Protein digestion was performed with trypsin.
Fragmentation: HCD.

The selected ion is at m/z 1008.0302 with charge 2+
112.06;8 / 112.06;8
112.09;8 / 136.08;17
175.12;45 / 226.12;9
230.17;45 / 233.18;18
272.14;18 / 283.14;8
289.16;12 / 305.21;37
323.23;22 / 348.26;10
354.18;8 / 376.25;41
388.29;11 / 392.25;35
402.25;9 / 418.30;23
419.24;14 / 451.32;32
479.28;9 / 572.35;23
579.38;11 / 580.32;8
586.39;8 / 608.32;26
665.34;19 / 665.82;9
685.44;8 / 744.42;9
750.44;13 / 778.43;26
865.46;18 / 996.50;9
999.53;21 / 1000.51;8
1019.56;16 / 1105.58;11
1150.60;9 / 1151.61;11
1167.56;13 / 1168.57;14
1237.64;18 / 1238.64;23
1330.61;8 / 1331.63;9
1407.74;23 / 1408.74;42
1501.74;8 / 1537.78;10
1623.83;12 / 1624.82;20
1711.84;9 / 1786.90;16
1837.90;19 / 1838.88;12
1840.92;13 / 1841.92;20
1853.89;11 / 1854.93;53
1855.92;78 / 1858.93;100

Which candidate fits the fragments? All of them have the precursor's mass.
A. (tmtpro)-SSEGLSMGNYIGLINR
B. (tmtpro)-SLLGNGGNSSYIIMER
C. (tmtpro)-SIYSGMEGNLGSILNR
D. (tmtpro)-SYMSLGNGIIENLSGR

A, (tmtpro)-SSEGLSMGNYIGLINR. Matched b and y ions: 18 for A, 4 for B, 6 for C and 4 for D.

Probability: 99%
Explained peaks: R-NH3 immonium = 112.09, Y immonium = 136.08, y1 = 175.12, y2-NH3 = 272.14, y2 = 289.16, tag ion = 305.21, b1 = 392.25, y3 = 402.25, b2 = 479.28, y5 = 572.35, a3 = 580.32, b3 = 608.32, b4 = 665.34, y6 = 685.44, a5 = 750.44, b5 = 778.43, b6 = 865.46, b7 = 996.50, parent-NH3 2+ = 999.53, y9 = 1019.56, y10 = 1150.60, y10 isotope = 1151.61, b9 = 1167.56, b9 isotope = 1168.57, y11 = 1237.64, y11 isotope = 1238.64, y13 = 1407.74, y15 = 1623.83